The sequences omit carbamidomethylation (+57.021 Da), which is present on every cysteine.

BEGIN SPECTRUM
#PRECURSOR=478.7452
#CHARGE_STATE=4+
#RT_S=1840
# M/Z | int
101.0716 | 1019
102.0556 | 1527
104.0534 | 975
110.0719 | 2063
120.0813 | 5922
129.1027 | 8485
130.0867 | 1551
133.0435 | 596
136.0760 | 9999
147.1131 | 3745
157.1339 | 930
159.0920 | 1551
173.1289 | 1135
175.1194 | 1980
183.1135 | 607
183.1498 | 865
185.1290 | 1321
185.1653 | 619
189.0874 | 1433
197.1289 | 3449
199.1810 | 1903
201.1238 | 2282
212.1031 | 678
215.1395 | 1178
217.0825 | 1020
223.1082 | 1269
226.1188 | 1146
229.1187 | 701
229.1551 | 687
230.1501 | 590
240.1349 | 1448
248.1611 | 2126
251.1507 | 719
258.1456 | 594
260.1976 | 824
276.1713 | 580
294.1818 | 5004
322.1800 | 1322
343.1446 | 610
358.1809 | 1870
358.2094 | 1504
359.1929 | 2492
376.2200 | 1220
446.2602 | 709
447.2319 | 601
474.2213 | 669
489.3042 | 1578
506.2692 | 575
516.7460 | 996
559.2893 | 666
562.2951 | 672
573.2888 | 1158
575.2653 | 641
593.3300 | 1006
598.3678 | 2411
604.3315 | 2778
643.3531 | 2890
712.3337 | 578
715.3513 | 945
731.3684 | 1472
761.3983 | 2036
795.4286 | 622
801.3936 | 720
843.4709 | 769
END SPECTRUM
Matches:
  SEKETAEKELYDLQTK: confident, 99%
PTMs: none
Molecular formula: C82H134N20O32
Calculated monoisotopic mass: 1910.9473 Da
Error: +2.3 ppm
Cleavages seen: 10 of 15
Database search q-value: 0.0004
Protein: Major antigen-like (LOC116302482, A0A6P8ILJ0)
Protein positions: 936-951
Neutral mass: 1910.952 Da
Matched peaks: 101.0716 = Imm-Q | 102.0556 = Imm-E | 129.1027 = y1-H2O | 130.0867 = y1-NH3 | 136.0760 = Imm-Y | 147.1131 = y1 | 189.0874 = a2 | 217.0825 = b2 | 230.1501 = y2-H2O | 248.1611 = y2 | 358.2094 = y3-H2O | 359.1929 = y3-NH3 | 376.2200 = y3 | 474.2213 = b4 | 489.3042 = y4 | 516.7460 = b9++ | 573.2888 = b10++ | 575.2653 = b5 | 604.3315 = y5 | 712.3337 = b12++

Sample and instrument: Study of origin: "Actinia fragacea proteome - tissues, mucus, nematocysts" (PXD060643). Sample source (organism): Actinia fragacea. Experimental condition: extract: SDT buffer protein extract, trypsin digest. The digest was prepared with trypsin. For these measurements the instrument was Q Exactive HF and fragmentation was done by HCD.